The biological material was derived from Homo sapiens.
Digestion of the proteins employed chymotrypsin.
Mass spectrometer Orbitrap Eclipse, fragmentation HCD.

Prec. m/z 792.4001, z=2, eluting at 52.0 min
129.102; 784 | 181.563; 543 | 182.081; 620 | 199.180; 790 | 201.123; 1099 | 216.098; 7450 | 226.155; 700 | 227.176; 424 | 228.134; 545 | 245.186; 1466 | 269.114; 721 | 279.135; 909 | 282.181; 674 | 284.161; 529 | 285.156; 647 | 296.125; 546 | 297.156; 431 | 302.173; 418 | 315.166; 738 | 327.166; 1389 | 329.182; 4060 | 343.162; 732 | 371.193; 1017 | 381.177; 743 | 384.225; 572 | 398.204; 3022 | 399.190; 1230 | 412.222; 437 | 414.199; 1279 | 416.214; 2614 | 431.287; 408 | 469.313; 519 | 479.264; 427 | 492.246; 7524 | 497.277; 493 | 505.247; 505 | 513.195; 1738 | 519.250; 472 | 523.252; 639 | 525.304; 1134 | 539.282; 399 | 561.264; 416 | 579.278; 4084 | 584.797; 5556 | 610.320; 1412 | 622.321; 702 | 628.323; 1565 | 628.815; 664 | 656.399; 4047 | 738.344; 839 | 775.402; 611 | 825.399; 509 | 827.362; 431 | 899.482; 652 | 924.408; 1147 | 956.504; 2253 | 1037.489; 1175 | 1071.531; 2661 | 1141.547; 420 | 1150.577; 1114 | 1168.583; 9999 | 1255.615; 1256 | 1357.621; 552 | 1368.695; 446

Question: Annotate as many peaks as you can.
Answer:
ion	m/z
y2	245.186
y6	656.399
y9	899.482
y10	956.504
y11	1071.531
y12	1168.583
y12^2	584.797
y13	1255.615
y14	1368.695
b2	216.098
b3	329.182
b4	416.214
y2-H2O	227.176
y12-H2O	1150.577
b4-H2O	398.204
b4-NH3	399.190
internal LS	201.123
internal PK	226.155
internal NL	228.134
internal NLS-H2O	297.156
internal NLS	315.166
internal NLSP	412.222
internal PN[Deamidated]GGGE	513.195
internal PKGEL	525.304

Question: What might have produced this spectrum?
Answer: TNLSPN[Deamidated]GGGEPKGELL 99%